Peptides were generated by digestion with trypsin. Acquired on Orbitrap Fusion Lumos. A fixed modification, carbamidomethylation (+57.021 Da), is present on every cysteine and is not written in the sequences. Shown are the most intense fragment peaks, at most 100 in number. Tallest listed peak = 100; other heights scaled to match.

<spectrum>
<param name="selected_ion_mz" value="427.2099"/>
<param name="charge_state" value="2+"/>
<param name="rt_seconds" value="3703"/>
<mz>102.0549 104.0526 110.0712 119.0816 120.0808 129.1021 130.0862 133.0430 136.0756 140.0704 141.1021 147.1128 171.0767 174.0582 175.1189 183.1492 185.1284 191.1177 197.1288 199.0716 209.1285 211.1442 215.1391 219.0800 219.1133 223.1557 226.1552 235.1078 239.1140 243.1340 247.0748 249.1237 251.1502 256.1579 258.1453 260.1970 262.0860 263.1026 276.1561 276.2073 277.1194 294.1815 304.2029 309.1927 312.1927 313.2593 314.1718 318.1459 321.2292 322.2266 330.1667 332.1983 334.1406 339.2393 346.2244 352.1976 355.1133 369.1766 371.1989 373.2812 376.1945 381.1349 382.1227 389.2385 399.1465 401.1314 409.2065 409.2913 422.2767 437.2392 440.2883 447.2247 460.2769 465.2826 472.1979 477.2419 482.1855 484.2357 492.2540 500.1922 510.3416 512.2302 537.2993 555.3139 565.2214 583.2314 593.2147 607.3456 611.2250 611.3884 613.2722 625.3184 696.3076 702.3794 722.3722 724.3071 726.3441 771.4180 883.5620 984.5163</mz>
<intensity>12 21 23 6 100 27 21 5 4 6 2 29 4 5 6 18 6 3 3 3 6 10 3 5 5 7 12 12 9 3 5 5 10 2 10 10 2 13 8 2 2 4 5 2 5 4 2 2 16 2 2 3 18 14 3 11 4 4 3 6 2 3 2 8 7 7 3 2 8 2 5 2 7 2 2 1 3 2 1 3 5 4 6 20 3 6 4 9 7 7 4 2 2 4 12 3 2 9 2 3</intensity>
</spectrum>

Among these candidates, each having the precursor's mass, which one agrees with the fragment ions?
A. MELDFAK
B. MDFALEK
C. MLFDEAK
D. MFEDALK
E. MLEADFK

Choose B, MDFALEK. Matched b and y ions stand at 2 for A, 7 for B, 2 for C, 3 for D and 4 for E.

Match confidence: 0.99
Peak identities: 120.0808 = imm F, 147.1128 = y1, 129.1021 = y1-H2O, 130.0862 = y1-NH3, 104.0526 = imm M, 334.1406 = internal DFA, 102.0549 = imm E, 722.3722 = y6, 258.1453 = y2-H2O, 607.3456 = y5, 276.1561 = y2, 389.2385 = y3, 460.2769 = y4, 247.0748 = b2, 219.0800 = a2, 332.1983 = internal FAL, 314.1718 = internal ALE, 447.2247 = internal DFAL
Likely also present: KPITDFETCTHLLK (4+, m/z 426.48): 226.1552 = b2, 260.1970 = y2, 339.2393 = b3, 373.2812 = y3, 440.2883 = b4, 510.3416 = y4, 555.3139 = b5, 611.3884 = y5, 702.3794 = b6, 771.4180 = y6